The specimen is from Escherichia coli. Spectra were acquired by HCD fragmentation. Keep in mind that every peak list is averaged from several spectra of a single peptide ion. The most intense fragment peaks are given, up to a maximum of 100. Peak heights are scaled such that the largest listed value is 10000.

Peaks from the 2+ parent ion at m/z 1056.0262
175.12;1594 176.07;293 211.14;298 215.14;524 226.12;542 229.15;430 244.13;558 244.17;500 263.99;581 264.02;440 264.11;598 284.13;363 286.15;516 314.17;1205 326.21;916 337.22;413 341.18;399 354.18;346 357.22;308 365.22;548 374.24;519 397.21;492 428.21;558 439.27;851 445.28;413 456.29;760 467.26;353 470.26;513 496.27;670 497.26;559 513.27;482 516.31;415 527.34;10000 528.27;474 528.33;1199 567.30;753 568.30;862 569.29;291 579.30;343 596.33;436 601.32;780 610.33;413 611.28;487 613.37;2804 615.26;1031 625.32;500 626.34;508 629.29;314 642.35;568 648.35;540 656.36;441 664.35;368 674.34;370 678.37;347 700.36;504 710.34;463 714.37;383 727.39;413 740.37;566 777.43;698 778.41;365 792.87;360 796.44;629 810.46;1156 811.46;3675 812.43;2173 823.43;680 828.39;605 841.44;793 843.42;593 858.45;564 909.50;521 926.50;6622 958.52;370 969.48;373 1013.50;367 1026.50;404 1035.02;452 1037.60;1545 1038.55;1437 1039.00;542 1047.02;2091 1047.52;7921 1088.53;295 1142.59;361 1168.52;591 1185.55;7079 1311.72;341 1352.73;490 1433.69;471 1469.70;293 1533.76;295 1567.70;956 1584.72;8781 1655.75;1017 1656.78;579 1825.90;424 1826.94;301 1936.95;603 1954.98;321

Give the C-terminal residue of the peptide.
Arginine (R).

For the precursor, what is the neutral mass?
2110.038 Da. Working: subtract the proton mass 1.00728 from the m/z, then multiply by 2.

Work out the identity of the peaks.
y(1) at 175.12 | internal-DAP at 284.13 | b(2) at 286.15 | y(4)-NH3 at 439.27 | y(4) at 456.29 | y(5) at 527.34 | b(5) at 579.30 | y(6) at 642.35 | b(6) at 678.37 | b(15)²⁺ at 792.87 | b(16)²⁺ at 828.39 | y(9) at 926.50 | y(19)-NH3²⁺ at 969.48 | b(9) at 1013.50 | prec-H2O²⁺ at 1047.02 | prec-NH3²⁺ at 1047.52 | b(11)-NH3 at 1168.52 | b(11) at 1185.55 | y(14) at 1433.69 | b(14) at 1469.70 | b(15)-NH3 at 1567.70 | b(15) at 1584.72 | b(16) at 1655.75 | b(16) iso1 at 1656.78 | y(18) at 1825.90 | b(19) at 1936.95 | y(19) at 1954.98

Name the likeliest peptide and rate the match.
REGHVVGFMGDGINDAPALR (secure)

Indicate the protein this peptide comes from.
Magnesium-transporting ATPase, P-type 1 (mgtA, P0ABB8), residues 631 to 650.

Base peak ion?
At m/z 527.34: y(5), corresponding to the last 5 residues (APALR), charge 1+.

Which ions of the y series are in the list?
y1, y4, y5, y6, y9, y14, y18 and y19.

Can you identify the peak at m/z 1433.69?
The peak at m/z 1433.69 is assigned to y(14), which represents the last 14 residues (GFMGDGINDAPALR), charge 1+.